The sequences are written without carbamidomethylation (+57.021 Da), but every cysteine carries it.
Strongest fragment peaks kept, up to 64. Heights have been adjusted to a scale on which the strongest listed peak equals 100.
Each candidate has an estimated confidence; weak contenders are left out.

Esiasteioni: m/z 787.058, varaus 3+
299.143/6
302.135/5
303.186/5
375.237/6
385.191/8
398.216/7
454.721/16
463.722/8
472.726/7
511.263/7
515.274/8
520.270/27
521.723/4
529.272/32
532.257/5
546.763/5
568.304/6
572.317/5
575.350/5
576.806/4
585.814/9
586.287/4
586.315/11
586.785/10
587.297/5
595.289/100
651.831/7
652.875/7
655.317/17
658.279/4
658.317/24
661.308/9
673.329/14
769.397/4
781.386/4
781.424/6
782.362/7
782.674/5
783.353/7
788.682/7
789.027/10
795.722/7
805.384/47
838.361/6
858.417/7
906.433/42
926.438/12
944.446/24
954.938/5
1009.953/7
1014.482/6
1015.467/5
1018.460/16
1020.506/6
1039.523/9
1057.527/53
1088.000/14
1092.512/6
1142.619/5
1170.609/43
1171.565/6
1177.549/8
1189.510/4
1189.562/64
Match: IHFSSTPSSLLPWTFEPEQR
Probability correct: 0.99
PTMs: none; Intensity explained: 71%; Bonds covered: 10 of 19; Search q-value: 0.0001; Neutral mass: 2358.152 Da; Residues the ladder does not order: I1-F3, S4-T6, P7-S9, P17-R20
Assigned peaks: 529.27 [y4], 658.32 [y5], 805.38 [y6], 906.43 [y7], 1092.51 [y8], 546.76 [y8^2], 1189.56 [y9], 595.29 [y9^2], 651.83 [y10^2], 398.22 [b3], 673.33 [b6], 944.45 [b9], 472.73 [b9^2], 1057.53 [b10], 1170.61 [b11], 585.81 [b11^2], 511.26 [y4-H2O], 1171.57 [y9-H2O], 586.29 [y9-H2O^2], 655.32 [b6-H2O], 926.44 [b9-H2O], 463.72 [b9-H2O^2], 1039.52 [b10-H2O], 520.27 [b10-H2O^2], 576.81 [b11-H2O^2], 1142.62 [a11], 781.39 [precursor-NH3^3], 532.26 [int. PWTF], 586.32 [b11^2+i]

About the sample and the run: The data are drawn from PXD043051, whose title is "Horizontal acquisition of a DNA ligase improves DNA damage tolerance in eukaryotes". The specimen is from Adineta vaga. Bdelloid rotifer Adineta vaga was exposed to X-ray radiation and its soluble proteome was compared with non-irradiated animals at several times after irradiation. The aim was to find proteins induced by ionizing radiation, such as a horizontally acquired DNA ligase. The enzyme used for digestion was trypsin. Spectra from timsTOF Pro.